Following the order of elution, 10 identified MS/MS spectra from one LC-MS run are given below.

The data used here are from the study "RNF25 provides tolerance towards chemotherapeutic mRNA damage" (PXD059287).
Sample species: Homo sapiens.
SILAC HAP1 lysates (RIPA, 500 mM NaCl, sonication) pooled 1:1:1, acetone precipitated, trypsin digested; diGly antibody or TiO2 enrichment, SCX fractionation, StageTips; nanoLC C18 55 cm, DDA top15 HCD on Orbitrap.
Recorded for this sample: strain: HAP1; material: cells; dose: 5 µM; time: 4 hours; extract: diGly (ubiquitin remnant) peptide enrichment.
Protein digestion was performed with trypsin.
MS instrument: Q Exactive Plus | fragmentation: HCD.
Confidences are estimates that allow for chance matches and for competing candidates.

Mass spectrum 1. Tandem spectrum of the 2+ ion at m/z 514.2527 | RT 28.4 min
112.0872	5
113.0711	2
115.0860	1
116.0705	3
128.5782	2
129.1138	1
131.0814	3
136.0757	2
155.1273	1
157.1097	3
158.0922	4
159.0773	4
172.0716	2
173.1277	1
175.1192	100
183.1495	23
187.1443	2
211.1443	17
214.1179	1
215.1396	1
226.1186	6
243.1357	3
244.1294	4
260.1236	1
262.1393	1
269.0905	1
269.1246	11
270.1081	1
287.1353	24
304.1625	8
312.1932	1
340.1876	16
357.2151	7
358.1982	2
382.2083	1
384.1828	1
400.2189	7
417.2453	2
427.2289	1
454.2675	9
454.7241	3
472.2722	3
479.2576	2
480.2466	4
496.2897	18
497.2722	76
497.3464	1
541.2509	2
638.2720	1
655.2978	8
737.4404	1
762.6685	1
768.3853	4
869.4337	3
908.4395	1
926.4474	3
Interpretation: TGTINC[+125.0477]GTK[+8.0142] (high, 90%)
Peak identities: y5 = 655.2978 | y6 = 768.3853 | b2 = 159.0773 | y8 = 926.4474 | a2 = 131.0814 | y7 = 869.4337 | y8-H2O^2 = 454.7241 | y4 = 541.2509 | y1 = 155.1273 | y5-NH3 = 638.2720 | y8-H2O = 908.4395 | b3 = 260.1236

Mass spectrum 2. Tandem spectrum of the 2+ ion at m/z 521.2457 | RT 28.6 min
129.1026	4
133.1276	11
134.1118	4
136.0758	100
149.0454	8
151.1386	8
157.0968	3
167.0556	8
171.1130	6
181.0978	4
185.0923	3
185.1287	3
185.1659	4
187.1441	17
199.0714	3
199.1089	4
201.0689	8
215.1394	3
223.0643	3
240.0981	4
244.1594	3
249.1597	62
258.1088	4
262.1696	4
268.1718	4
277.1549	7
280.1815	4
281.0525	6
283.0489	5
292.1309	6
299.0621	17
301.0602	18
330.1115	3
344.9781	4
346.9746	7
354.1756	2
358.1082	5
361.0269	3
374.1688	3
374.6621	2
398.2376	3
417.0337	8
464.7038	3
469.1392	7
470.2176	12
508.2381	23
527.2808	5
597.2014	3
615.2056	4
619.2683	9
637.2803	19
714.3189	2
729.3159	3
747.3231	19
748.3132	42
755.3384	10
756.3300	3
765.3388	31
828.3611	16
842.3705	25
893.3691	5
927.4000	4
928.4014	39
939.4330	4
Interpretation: LYQEC[+125.0477]EK[+4.0251] (high, 90%)
Peak identities: Imm-Y = 136.0758 | a2 = 249.1597 | y5-NH3 = 748.3132 | y6 = 928.4014 | y5 = 765.3388 | y3 = 508.2381 | y5-H2O = 747.3231 | y4 = 637.2803 | y1-H2O = 133.1276 | y4-H2O = 619.2683 | y1 = 151.1386 | b2 = 277.1549 | YQ internal = 292.1309 | EC[+125.0477] internal = 358.1082 | y2-H2O = 262.1696 | QE-H2O internal = 240.0981 | y2 = 280.1815 | QE internal = 258.1088 | y1-NH3 = 134.1118 | QEC[+125.0477]E internal = 615.2056 | EC[+125.0477]-CO internal = 330.1115 | y5-H2O^2 = 374.1688 | y6^2 = 464.7038 | y5-NH3^2 = 374.6621

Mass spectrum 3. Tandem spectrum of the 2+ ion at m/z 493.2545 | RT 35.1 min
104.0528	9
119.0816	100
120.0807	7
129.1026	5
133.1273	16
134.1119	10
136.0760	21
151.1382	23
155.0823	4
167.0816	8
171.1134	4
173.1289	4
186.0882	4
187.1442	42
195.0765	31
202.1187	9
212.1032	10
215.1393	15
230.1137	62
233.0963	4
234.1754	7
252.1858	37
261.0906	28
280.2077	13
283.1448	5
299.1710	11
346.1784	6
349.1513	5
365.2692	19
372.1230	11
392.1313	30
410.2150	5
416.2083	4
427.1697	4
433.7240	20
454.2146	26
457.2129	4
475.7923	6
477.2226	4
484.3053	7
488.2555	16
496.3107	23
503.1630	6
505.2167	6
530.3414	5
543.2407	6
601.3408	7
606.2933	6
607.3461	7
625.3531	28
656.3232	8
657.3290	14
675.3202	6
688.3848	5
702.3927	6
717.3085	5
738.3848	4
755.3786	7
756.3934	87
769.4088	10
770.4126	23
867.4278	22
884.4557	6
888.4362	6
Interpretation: TQMEMLTK(+4.03) (very high, 99%)
Theoretical neutral mass: 984.4922 Da
Precursor error: +2.3 ppm
Bonds covered: 7 of 7
Peak identities: y6 = 756.3934 | b2 = 230.1137 | LT-CO internal = 187.1442 | y2 = 252.1858 | MEM internal = 392.1313 | ME internal = 261.0906 | y5 = 625.3531 | y4 = 496.3107 | y1 = 151.1382 | y7-NH3 = 867.4278 | y7-H2O^2 = 433.7240 | y3 = 365.2692 | y1-H2O = 133.1273 | LT internal = 215.1393 | y1-NH3 = 134.1119 | b2-H2O = 212.1032 | a2 = 202.1187 | Imm-M = 104.0528 | y2-H2O = 234.1754 | y5-H2O = 607.3461 | y7 = 884.4557 | MLT internal = 346.1784 | MEML internal = 505.2167 | y6-H2O = 738.3848 | ME-CO internal = 233.0963

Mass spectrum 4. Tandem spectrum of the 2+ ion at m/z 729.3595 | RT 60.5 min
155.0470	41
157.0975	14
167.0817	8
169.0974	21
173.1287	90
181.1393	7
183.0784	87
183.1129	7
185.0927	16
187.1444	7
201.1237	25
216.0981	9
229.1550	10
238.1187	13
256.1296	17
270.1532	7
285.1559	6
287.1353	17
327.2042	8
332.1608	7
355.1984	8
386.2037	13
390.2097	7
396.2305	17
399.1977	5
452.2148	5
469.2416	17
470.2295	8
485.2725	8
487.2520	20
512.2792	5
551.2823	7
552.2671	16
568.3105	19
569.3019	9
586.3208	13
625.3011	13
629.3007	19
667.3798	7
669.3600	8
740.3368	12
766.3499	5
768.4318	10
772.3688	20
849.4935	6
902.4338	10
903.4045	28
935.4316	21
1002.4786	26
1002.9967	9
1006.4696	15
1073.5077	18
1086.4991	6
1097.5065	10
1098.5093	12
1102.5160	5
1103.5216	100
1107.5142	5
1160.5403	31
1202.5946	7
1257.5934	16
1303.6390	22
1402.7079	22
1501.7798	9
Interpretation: SLPSAVYC[+125.0477]IEDK[+8.0142] (high, 90%)
Peak identities: a2 = 173.1287 | y9 = 1160.5403 | y6 = 903.4045 | y7 = 1002.4786 | b2 = 201.1237 | y10^2 = 629.3007 | y8 = 1073.5077 | PSA internal = 256.1296 | y10 = 1257.5934 | PSA-H2O internal = 238.1187 | y5 = 740.3368 | PSAV internal = 355.1984 | y2 = 270.1532 | b2-H2O = 183.1129 | y4 = 512.2792 | y3 = 399.1977

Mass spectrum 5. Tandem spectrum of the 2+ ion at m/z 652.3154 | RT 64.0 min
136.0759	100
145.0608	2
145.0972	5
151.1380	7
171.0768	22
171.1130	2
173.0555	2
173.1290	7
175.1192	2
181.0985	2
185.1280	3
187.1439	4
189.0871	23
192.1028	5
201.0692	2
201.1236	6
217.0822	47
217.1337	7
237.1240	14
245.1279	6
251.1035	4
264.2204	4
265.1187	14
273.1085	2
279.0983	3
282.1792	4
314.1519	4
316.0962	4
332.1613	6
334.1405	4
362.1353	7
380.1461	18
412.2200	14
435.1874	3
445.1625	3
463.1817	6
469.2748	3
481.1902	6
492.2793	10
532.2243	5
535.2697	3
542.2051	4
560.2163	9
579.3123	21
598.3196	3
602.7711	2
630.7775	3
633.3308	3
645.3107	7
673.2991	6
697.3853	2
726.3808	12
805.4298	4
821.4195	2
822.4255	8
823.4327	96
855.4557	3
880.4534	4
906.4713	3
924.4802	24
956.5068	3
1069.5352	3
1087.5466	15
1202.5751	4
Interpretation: TDYTPFSC[+125.0477]LK[+4.0251] (high, 90%)
Peak identities: Imm-Y = 136.0759 | y6 = 823.4327 | b2 = 217.0822 | y7 = 924.4802 | a2 = 189.0871 | y4 = 579.3123 | b3 = 380.1461 | y8 = 1087.5466 | y6^2 = 412.2200 | YT internal = 265.1187 | YT-CO internal = 237.1240 | y5 = 726.3808 | y3 = 492.2793 | PFSC[+125.0477] internal = 560.2163 | PF-CO internal = 217.1337 | y1 = 151.1380 | b3-H2O = 362.1353 | PFS internal = 332.1613 | PF internal = 245.1279 | PFSC[+125.0477]L internal = 673.2991 | b4 = 481.1902 | b4-H2O = 463.1817 | DY-CO internal = 251.1035 | PFS-H2O internal = 314.1519 | y2 = 264.2204 | SC[+125.0477] internal = 316.0962 | y9 = 1202.5751 | y6-H2O = 805.4298 | y7-H2O = 906.4713 | y8-H2O = 1069.5352 | DY internal = 279.0983 | y8-H2O^2 = 535.2697

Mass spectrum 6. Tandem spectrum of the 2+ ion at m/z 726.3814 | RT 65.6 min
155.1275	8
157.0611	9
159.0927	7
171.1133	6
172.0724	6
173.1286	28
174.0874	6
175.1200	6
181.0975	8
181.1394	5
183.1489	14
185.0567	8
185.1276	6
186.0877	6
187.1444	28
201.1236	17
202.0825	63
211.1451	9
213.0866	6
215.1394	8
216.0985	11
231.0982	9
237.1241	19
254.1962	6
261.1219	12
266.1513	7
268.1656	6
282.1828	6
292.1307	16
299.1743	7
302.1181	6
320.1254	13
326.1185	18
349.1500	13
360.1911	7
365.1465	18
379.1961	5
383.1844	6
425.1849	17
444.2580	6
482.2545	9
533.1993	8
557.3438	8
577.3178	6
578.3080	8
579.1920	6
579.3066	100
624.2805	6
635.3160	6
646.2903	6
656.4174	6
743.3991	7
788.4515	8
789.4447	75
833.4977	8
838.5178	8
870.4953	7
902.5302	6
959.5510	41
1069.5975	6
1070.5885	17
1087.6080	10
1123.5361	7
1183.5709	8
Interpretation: SNYQGLPLPC[+125.0477]VK[+8.0142] (high, 90%)
Peak identities: y4 = 579.3066 | y6 = 789.4447 | b2 = 202.0825 | y8 = 959.5510 | PC[+125.0477] internal = 326.1185 | b3 = 365.1465 | PC[+125.0477]V internal = 425.1849 | y9-NH3 = 1070.5885 | YQ internal = 292.1307 | LP-CO internal = 183.1489 | YQG internal = 349.1500 | y9 = 1087.6080 | y3 = 482.2545 | LP internal = 211.1451 | y1 = 155.1275 | b2-NH3 = 185.0567 | b5-NH3 = 533.1993 | QGL internal = 299.1743 | b6-NH3 = 646.2903 | GL internal = 171.1133 | y2 = 254.1962 | GLP internal = 268.1656 | QG internal = 186.0877 | y7 = 902.5302 | a2 = 174.0874

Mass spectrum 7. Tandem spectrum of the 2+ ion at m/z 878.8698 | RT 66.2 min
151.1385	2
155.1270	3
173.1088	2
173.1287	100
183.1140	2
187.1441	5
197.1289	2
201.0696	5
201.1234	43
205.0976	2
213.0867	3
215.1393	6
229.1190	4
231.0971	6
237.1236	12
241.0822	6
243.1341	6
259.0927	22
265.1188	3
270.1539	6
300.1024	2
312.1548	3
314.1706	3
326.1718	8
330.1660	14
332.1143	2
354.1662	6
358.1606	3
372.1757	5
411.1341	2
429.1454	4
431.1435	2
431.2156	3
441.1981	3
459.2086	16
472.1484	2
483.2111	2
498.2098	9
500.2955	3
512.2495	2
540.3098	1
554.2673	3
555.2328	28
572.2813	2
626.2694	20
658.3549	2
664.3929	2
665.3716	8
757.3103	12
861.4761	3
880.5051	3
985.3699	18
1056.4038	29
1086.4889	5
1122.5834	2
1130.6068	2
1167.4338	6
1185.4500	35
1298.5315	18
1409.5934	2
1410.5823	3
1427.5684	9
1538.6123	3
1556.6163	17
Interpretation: TVEEIEAC[+125.0477]MAGC[+125.0477]DK[+8.0142] (high, 90%)
Peak identities: a2 = 173.1287 | b2 = 201.1234 | y9 = 1185.4500 | y8 = 1056.4038 | y4 = 555.2328 | EE internal = 259.0927 | y5 = 626.2694 | y7 = 985.3699 | y10 = 1298.5315 | y12 = 1556.6163 | b4 = 459.2086 | b3 = 330.1660 | y6 = 757.3103 | y11 = 1427.5684 | y3 = 498.2098 | y9-H2O = 1167.4338 | EE-CO internal = 231.0971 | EI-CO internal = 215.1393 | y2 = 270.1539 | EEI-H2O internal = 354.1662 | EE-H2O internal = 241.0822 | EI internal = 243.1341 | EEI internal = 372.1757 | EAC[+125.0477] internal = 429.1454 | VE internal = 229.1190 | y1 = 155.1270 | b4-H2O = 441.1981 | b3-H2O = 312.1548 | y12-H2O = 1538.6123 | VEE internal = 358.1606 | IEA internal = 314.1706 | a4 = 431.2156 | AGC[+125.0477]D internal = 472.1484 | AC[+125.0477]M internal = 431.1435 | EAC[+125.0477]-H2O internal = 411.1341 | b2-H2O = 183.1140 | AC[+125.0477] internal = 300.1024

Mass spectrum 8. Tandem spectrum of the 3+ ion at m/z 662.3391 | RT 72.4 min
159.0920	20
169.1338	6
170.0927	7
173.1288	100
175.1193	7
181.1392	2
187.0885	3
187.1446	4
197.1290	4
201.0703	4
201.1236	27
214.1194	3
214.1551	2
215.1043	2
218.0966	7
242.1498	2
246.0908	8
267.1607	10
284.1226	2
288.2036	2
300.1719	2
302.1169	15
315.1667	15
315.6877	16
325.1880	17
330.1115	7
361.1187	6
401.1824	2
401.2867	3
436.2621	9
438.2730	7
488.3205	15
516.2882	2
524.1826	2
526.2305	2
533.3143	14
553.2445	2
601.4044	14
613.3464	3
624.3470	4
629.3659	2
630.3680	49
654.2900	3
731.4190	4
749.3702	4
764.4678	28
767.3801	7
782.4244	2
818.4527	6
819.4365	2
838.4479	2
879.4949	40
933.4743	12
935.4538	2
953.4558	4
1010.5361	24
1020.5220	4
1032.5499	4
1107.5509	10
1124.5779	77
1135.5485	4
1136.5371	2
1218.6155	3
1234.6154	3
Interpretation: TC[+125.0477]PVQLWVDSTPPPGTR[+6.0201] (high, 90%)
Peak identities: y6 = 630.3680 | Imm-W = 159.0920 | PVQ internal = 325.1880 | y6^2 = 315.6877 | a2 = 302.1169 | y5 = 533.3143 | y9 = 933.4743 | y5^2 = 267.1607 | y4 = 436.2621 | b2 = 330.1115 | PVQL internal = 438.2730 | b6 = 767.3801 | y8 = 818.4527 | y10 = 1032.5499 | y7 = 731.4190 | PVQLW internal = 624.3470 | b6-H2O = 749.3702 | b7 = 953.4558 | y6-NH3 = 613.3464 | y11 = 1218.6155 | b5 = 654.2900 | y15-H2O^2 = 819.4365 | b7-H2O = 935.4538 | b4 = 526.2305 | y1 = 181.1392 | y5-NH3 = 516.2882 | WVD internal = 401.1824 | C[+125.0477]PVQ internal = 553.2445

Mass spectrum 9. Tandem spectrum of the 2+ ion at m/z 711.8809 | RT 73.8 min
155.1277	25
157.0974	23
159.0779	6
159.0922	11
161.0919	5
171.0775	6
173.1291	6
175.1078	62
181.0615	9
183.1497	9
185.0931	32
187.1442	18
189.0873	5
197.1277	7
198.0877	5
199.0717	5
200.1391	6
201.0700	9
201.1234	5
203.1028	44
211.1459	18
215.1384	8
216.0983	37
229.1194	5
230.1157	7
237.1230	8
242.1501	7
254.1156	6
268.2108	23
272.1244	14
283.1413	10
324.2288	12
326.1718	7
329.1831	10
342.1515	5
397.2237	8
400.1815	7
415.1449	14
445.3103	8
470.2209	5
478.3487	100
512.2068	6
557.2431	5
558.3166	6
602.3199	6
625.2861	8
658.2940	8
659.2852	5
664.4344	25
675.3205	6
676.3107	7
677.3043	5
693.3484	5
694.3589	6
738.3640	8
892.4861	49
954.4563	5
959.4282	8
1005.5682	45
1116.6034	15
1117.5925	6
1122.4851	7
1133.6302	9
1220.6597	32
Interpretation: TTSQLC[+125.0477]WPLLK[+8.0142] (high, 90%)
Peak identities: y4 = 478.3487 | a2 = 175.1078 | y6 = 892.4861 | y7 = 1005.5682 | b2 = 203.1028 | SQ internal = 216.0983 | y9 = 1220.6597 | b2-H2O = 185.0931 | y1 = 155.1277 | y5 = 664.4344 | y2 = 268.2108 | PL internal = 211.1459 | y8-NH3 = 1116.6034 | b3-H2O = 272.1244 | C[+125.0477]W internal = 415.1449 | PLL internal = 324.2288 | Imm-W = 159.0922 | SQL internal = 329.1831 | y8 = 1133.6302 | PL-CO internal = 183.1497 | WPL internal = 397.2237 | LC[+125.0477]WP internal = 625.2861 | b4-H2O = 400.1815 | QL internal = 242.1501 | y9-NH3^2 = 602.3199 | TS-H2O internal = 171.0775 | TS internal = 189.0873 | TS-CO internal = 161.0919 | SQLC[+125.0477] internal = 557.2431 | LC[+125.0477] internal = 342.1515 | SQ-H2O internal = 198.0877

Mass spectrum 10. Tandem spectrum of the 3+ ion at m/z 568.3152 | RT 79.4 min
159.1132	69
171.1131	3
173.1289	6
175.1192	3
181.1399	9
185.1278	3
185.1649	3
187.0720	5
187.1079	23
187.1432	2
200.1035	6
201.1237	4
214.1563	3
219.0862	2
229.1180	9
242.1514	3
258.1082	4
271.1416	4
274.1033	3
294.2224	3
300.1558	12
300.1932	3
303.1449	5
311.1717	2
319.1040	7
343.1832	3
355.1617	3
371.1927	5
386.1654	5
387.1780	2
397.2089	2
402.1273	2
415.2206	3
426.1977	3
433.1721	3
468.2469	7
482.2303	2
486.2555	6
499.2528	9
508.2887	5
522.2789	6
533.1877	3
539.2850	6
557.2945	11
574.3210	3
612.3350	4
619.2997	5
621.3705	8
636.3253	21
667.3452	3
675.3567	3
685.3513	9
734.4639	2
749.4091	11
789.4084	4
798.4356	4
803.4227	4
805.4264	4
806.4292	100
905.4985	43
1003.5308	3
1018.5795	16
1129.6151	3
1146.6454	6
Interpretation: SVLDAAQIVGLNC[+125.0477]LR[+6.0201] (high, 90%)
Peak identities: y6 = 806.4292 | a2 = 159.1132 | y7 = 905.4985 | b2 = 187.1079 | y4 = 636.3253 | y8 = 1018.5795 | LDA internal = 300.1558 | y5 = 749.4091 | b6 = 557.2945 | y1 = 181.1399 | b7 = 685.3513 | LD internal = 229.1180 | b5-H2O = 468.2469 | AQ internal = 200.1035 | y9 = 1146.6454 | b5 = 486.2555 | b6-H2O = 539.2850 | y3 = 522.2789 | LDAA internal = 371.1927 | DAAQ internal = 386.1654 | DA internal = 187.0720 | y4-NH3 = 619.2997 | y6-NH3 = 789.4084 | LD-CO internal = 201.1237 | DAA internal = 258.1082 | b8 = 798.4356 | AAQ internal = 271.1416 | y2 = 294.2224 | b4 = 415.2206 | b7-H2O = 667.3452 | b3 = 300.1932 | QI-CO internal = 214.1563 | GL internal = 171.1131 | y9-NH3 = 1129.6151 | QI internal = 242.1514 | b4-H2O = 397.2089